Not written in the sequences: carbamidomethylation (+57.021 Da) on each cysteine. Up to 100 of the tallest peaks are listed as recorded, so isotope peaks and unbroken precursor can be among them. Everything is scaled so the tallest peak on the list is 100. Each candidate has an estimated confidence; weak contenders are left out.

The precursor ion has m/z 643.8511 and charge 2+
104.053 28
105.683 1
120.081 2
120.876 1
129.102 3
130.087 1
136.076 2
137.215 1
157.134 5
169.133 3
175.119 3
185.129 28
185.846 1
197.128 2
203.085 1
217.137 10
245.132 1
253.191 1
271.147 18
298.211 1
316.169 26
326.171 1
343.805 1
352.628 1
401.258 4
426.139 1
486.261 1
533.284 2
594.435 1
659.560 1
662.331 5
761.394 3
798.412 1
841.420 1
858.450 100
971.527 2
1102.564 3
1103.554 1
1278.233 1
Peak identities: y1 at 175.119, y4 at 533.284, y5 at 662.331, y6 at 761.394, y7 at 858.450, y8 at 971.527, y9 at 1102.564, b2 at 185.129, b3 at 316.169, y7-NH3 at 841.420, a2 at 157.134, internal PV-CO at 169.133, internal PV at 197.128, internal AM at 203.085, internal MI-CO at 217.137, internal MI at 245.132, internal PVE at 326.171, imm(M) at 104.053
Suggested sequence: LAMIPVECVVR
Estimated confidence: 99%
Modifications: only the fixed ones; Calculated monoisotopic mass: 1285.6886 Da; Intensity explained: 86%; Organism: Nitrososphaera viennensis

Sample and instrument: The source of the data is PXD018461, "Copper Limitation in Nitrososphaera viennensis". The sample comes from Nitrososphaera viennensis EN76. Sample details: strain: EN76; material: cells; treatment: copper limitation (TETA chelator); time: 13 days; extract: TRIzol protein extract. Digestion of the proteins employed trypsin. MS/MS acquired on Q Exactive Plus. Peaks come from MaxQuant's processed lists, in which most multiply charged fragments are given as 1+.